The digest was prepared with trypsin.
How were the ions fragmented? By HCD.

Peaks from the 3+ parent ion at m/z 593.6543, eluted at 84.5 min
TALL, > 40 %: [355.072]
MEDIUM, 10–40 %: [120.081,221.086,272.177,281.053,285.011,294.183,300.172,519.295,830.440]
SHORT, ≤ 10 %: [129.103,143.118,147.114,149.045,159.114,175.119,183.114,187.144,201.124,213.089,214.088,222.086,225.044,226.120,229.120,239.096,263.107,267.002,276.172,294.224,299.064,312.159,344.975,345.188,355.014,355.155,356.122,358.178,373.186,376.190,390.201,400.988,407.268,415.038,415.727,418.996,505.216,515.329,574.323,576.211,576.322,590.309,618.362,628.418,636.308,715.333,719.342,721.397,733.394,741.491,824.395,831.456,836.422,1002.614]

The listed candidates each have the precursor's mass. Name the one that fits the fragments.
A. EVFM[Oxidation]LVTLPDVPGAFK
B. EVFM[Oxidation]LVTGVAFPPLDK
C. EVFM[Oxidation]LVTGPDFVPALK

Best fit: A

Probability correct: 0.99
Fragment annotation:
F immonium: 120.081
y(1)-H2O: 129.103
y(1): 147.114
y(3)(2+): 183.114
a(2): 201.124
internal PGA: 226.120
b(2): 229.120
y(2)-H2O: 276.172
y(2): 294.183
internal PDV: 312.159
b(3)-H2O: 358.178
internal PGAF: 373.186
b(3): 376.190
y(8)(2+): 415.727
b(4)-H2O: 505.216
y(5): 519.295
y(6): 618.362
b(5): 636.308
y(7): 733.394
y(8): 830.440
b(7): 836.422